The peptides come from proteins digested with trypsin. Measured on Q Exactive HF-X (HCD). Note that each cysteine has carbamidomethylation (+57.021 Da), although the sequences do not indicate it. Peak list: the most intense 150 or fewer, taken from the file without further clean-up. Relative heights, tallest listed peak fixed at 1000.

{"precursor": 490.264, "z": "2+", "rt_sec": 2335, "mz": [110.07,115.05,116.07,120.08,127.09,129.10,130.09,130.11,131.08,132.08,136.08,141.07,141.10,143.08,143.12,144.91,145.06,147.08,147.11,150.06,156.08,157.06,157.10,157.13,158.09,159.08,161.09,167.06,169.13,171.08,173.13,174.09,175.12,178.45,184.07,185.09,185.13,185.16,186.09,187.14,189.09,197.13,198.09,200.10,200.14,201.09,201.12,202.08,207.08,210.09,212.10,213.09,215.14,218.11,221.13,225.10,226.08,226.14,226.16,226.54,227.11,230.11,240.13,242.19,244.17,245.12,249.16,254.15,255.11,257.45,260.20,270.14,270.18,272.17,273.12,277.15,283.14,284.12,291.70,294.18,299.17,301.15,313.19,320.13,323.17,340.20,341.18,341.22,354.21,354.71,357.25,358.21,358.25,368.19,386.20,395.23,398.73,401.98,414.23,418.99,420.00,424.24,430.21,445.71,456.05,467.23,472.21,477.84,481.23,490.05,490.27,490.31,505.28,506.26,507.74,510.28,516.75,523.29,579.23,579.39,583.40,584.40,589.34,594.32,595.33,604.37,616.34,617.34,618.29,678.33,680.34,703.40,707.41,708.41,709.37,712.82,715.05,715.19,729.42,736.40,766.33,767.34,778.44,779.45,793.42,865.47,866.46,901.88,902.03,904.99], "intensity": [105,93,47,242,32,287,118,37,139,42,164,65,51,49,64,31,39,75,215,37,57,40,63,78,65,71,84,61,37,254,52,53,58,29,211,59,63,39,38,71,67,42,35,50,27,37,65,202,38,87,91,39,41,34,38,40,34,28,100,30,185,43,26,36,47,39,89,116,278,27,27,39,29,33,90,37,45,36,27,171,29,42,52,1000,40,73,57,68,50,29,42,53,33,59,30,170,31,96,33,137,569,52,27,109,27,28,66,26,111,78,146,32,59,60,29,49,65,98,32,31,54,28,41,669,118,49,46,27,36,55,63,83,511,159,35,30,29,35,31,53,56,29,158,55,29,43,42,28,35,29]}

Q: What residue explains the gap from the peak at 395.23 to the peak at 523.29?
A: The two peaks differ by 128.06; this matches glutamine (Q), residue mass 128.06.

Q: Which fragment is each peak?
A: y_1 = 147.11 | y_2 = 294.18 | y_3 = 395.23 | y_4 = 523.29 | y_5 = 594.32 | y_6 = 707.41 | y_6++ = 354.21 | y_7 = 778.44 | y_8 = 865.47 | b_2 = 115.05 | b_3 = 202.08 | b_4 = 273.12 | b_5 = 386.20 | y_1-H2O = 129.10 | y_1-NH3 = 130.09 | y_2-NH3 = 277.15 | y_4-H2O = 505.28 | y_4-NH3 = 506.26 | y_8-H2O++ = 424.24 | b_3-H2O = 184.07 | b_4-H2O = 255.11 | b_5-H2O = 368.19 | a_3 = 174.09 | a_4 = 245.12 | a_5 = 358.21 | int AQT-H2O = 283.14 | int AQT = 301.15 | int LAQ = 313.19 | int LAQT = 414.23 | imm(F) = 120.08 | y_1-H2O iso1 = 130.11 | y_6++ iso1 = 354.71 | y_5 iso1 = 595.33 | y_6 iso1 = 708.41 | y_7 iso1 = 779.45

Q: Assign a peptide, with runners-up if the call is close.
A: GGSALAQTFK - high

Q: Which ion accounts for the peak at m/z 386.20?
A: m/z: 386.20 | Ion: b_5 | Description: the first 5 residues (GGSAL), charge 1+

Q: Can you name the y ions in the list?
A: y1, y2, y3, y4, y5, y6, y7 and y8.

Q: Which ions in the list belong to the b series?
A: b2, b3, b4 and b5.